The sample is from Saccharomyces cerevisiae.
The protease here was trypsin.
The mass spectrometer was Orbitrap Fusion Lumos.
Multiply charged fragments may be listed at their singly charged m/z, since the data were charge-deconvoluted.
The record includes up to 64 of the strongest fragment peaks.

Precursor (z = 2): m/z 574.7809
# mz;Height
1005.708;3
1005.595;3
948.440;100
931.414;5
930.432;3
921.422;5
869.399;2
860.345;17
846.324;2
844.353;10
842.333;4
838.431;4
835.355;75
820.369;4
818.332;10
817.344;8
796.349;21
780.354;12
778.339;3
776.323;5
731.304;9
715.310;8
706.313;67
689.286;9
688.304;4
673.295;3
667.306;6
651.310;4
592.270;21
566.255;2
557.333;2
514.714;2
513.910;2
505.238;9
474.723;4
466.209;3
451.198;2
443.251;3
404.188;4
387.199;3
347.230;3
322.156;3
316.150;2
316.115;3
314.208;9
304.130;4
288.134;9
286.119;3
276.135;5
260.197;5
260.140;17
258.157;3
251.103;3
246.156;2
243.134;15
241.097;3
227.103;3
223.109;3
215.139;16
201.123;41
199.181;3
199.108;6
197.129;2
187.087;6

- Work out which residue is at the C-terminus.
  That is arginine (R).

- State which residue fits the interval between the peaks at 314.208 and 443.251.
  Gap of 129.043 observed, consistent with residue mass 129.043 for glutamate (E).

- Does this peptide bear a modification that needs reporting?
  No, there is none to report.

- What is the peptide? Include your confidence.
    SILENSTNDR: very high

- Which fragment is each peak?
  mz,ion
201.123,b2
215.139,int. LE-CO
243.134,int. LE
314.208,b3
404.188,y3
443.251,b4
466.209,y8-NH3^2
474.723,y8^2
505.238,y4
592.270,y5
688.304,y6-H2O
689.286,y6-NH3
706.313,y6
817.344,y7-H2O
818.332,y7-NH3
835.355,y7
930.432,y8-H2O
931.414,y8-NH3
948.440,y8

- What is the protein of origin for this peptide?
  Resistance to glucose repression protein 1 (REG1, Q00816), residues 402 to 411.

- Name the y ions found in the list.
  y3, y4, y5, y6, y7 and y8.

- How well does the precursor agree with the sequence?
  Theoretical m/z = 574.7807, thus error = +0.3 ppm.

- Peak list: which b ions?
  b2, b3 and b4.